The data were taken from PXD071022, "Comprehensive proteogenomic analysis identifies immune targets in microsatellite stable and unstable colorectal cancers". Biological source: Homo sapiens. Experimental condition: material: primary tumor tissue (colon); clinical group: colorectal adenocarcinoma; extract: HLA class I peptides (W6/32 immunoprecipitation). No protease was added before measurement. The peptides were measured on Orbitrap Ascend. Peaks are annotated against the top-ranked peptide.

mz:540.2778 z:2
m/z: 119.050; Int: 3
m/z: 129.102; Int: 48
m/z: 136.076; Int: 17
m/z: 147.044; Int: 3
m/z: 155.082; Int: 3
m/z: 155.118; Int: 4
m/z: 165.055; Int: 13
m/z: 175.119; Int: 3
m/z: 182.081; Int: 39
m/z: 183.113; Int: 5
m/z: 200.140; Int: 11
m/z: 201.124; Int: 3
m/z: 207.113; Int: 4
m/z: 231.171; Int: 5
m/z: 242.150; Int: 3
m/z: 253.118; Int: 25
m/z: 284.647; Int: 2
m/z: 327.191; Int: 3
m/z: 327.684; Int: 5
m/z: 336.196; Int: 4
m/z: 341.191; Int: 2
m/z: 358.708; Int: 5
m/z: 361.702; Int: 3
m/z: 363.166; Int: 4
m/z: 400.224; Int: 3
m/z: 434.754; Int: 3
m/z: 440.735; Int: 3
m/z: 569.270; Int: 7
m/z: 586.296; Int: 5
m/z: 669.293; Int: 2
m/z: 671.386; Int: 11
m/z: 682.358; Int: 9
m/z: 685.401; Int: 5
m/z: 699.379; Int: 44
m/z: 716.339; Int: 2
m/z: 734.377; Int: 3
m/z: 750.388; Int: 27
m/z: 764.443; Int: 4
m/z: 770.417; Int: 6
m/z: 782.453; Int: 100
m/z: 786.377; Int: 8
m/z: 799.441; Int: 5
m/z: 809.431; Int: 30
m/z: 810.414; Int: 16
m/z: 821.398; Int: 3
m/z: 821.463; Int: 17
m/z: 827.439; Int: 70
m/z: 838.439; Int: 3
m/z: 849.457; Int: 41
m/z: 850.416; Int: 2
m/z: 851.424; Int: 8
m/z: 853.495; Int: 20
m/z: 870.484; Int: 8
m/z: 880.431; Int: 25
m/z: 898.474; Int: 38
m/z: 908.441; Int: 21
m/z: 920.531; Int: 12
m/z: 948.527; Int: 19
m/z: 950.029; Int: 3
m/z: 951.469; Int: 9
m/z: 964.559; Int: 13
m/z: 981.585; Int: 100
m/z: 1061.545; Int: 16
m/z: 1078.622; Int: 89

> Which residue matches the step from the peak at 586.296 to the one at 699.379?
gap=113.083; residue=leucine or isoleucine (L/I); residue mass=113.084

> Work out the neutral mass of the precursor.
1078.541 Da. Working: subtract the proton mass 1.00728 from the m/z, then multiply by 2.

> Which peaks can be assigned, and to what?
182.08: y_1 +Y
253.12: y_2 +A
586.30: b_5
699.38: b_6 +I
827.44: b_7 +Q
898.47: b_8 +A
363.17: y_3-18
569.27: b_5-17
284.65: b_5-18^2
682.36: b_6-17
341.19: b_6-18^2
809.43: b_7-18
810.41: b_7-17
440.74: b_8-18^2
200.14: a_2
671.39: a_6
799.44: a_7
870.48: a_8
136.08: immonium Y

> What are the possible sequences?
QVRDSIQAY, 0.99

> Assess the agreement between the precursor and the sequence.
Calculated m/z 540.2776 implies an error of +0.3 ppm.

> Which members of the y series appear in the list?
y1 and y2.

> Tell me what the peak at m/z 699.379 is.
m/z 699.379 represents b_6, namely the first 6 residues (QVRDSI), charge 1+.

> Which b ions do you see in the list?
b5, b6, b7 and b8.